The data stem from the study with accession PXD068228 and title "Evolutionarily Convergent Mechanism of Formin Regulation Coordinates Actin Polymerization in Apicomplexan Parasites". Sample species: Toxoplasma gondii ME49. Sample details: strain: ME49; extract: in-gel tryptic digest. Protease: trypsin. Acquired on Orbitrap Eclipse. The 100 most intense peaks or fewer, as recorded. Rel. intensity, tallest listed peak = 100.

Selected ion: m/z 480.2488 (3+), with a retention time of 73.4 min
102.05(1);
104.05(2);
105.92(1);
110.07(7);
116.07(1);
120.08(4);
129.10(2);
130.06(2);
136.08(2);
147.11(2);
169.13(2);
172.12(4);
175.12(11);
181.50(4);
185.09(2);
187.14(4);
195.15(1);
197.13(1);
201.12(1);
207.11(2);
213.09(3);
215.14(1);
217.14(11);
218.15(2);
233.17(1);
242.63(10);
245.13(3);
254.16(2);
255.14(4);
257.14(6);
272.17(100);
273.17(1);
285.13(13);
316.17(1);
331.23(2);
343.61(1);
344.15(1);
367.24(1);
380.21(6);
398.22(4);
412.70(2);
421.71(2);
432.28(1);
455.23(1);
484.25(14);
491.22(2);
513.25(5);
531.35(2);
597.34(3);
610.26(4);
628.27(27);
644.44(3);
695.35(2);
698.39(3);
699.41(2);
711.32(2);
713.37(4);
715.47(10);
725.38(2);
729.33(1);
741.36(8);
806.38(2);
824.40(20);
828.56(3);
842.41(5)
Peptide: HFIDDITIPDPR (99%)
PTMs: none
Explained intensity: 78%
Precursor neutral mass: 1437.725 Da
What each peak is:
- 272.17: y2
- 628.27: b5
- 824.40: b7-H2O
- 484.25: y4
- 285.13: b2
- 175.12: y1
- 242.63: y4++
- 741.36: b6
- 110.07: imm. H
- 257.14: a2
- 380.21: b3-H2O
- 842.41: b7
- 513.25: b4
- 120.08: imm. F
- 398.22: b3
- 255.14: y2-NH3
- 610.26: b5-H2O
- 187.14: internal IT-CO
- 713.37: a6
- 698.39: y6
- 213.09: internal PD
- 597.34: y5
- 254.16: y2-H2O
- 491.22: internal FIDD
- 421.71: b7++
- 185.09: internal PD-CO
- 412.70: b7-H2O++
- 197.13: internal IT-H2O
- 455.23: y8-NH3++
- 215.14: internal IT
- 273.17: y2 isotope
- 344.15: internal IDD